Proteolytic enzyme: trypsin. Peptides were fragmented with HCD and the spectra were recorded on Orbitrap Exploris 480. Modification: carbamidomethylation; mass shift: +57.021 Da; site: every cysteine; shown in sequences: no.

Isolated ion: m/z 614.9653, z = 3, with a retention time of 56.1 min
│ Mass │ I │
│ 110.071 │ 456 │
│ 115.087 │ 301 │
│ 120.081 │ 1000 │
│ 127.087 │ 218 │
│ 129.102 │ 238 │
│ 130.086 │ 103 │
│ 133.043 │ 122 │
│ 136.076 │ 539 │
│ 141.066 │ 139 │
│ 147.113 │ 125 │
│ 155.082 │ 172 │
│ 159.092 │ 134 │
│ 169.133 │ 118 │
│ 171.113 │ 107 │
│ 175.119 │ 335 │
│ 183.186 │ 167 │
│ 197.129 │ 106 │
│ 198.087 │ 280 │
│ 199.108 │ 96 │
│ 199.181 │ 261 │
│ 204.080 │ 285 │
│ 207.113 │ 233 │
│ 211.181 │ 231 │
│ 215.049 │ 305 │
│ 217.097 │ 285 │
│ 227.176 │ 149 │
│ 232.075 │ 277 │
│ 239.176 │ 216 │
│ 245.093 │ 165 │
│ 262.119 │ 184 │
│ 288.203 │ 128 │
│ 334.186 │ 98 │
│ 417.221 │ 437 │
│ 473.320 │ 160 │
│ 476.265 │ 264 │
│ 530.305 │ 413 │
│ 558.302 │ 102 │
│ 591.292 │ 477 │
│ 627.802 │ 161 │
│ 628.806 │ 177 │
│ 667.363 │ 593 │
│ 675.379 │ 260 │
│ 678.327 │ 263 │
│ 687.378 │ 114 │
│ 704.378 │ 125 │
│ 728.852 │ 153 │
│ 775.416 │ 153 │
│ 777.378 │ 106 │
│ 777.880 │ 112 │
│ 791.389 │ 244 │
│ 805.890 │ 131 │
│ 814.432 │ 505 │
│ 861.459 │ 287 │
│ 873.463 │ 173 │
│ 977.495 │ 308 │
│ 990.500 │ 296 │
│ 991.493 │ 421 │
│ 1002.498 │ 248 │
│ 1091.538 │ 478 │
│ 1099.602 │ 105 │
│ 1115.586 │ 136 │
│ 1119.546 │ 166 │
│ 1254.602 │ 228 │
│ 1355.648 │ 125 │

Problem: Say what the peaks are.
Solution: 175.12 = y1 +R, 476.27 = y4 +AMV, 591.29 = y5 +D, 704.38 = y6 +I, 775.42 = y7 +A, 991.49 = y9 +SE, 1119.55 = y10 +Q, 628.81 = y11++ +H, 791.39 = y14++ +PVE, 262.12 = b2 +FN, 245.09 = b2-NH3, 110.07 = Imm-H, 120.08 = Imm-F

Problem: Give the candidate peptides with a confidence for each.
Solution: FNPVEHQSEAIDAMVR
Posterior probability: 99%
Lower-ranked matches: none in contention

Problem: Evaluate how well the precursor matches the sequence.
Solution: From the calculated m/z, 614.9650, an error of +0.6 ppm follows.

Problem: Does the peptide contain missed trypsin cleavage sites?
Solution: No missed cleavages.